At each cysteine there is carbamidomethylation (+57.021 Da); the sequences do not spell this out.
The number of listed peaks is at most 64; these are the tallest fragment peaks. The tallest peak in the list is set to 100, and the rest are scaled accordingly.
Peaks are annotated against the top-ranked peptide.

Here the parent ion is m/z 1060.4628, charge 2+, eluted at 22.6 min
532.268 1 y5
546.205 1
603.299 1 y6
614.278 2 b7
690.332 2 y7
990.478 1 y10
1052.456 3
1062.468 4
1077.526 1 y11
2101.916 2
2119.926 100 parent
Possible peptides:
- GAAEDVADDAQSTAQSAGDNVK | 90%
Chemical formula: C83H134N26O39
Calculated monoisotopic mass: 2118.9301 Da
Precursor error: -9.0 ppm
Matched intensity: 92%
Cleavages seen: 6 of 21
Protein match: DUF6987 domain-containing protein (PDIGIT_LOCUS2175, A0A9W4U4K5)
Location: 256-277
Residues the ladder does not order: G1-A7, D8-Q11, T13-Q15, G18-K22

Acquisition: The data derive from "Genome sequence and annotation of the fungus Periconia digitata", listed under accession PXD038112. Sample organism: Periconia digitata. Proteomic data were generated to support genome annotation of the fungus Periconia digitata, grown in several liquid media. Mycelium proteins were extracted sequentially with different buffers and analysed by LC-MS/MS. Recorded for this sample: strain: Y3 (CNCM I-4278); material: mycelium. Proteolytic enzyme: trypsin. These spectra were measured on timsTOF Pro.